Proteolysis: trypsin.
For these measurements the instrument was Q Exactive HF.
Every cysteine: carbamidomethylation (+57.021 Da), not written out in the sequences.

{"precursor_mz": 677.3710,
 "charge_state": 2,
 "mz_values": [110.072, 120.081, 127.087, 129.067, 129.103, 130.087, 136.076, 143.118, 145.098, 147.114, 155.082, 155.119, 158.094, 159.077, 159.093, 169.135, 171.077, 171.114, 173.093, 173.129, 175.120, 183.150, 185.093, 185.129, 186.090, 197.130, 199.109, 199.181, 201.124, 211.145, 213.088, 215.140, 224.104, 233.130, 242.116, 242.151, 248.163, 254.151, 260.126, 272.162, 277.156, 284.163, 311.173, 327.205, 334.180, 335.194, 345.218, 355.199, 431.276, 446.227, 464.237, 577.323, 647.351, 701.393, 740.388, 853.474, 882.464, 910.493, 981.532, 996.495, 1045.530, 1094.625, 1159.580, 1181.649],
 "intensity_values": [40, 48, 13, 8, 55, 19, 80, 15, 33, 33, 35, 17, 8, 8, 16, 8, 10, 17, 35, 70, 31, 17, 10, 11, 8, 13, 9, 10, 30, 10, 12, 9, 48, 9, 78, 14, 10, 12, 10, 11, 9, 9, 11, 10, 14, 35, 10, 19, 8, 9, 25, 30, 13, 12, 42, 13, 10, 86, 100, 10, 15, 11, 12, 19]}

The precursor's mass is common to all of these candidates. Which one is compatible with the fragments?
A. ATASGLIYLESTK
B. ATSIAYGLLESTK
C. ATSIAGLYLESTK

The answer is C. Looking at matched b and y ions, we get 9 for A, 11 for B and 13 for C.

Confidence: 0.99
Fragment matches: 129.07 int AG, 129.10 y1-18, 130.09 y1-17, 136.08 imm Y, 143.12 int GL-28, 145.10 a2, 147.11 y1, 155.08 b2-18, 171.11 int GL, 173.09 b2, 173.13 int SI-28, 185.13 int IA, 201.12 int SI, 242.12 b3-18, 242.15 int IAG, 248.16 y2, 254.15 int SIA-18, 260.13 b3, 272.16 int SIA, 277.16 int LY, 334.18 int GLY, 335.19 y3, 355.20 b4-18, 446.23 y4-18, 464.24 y4, 577.32 y5, 740.39 y6, 853.47 y7, 910.49 y8, 981.53 y9, 1094.63 y10, 1181.65 y11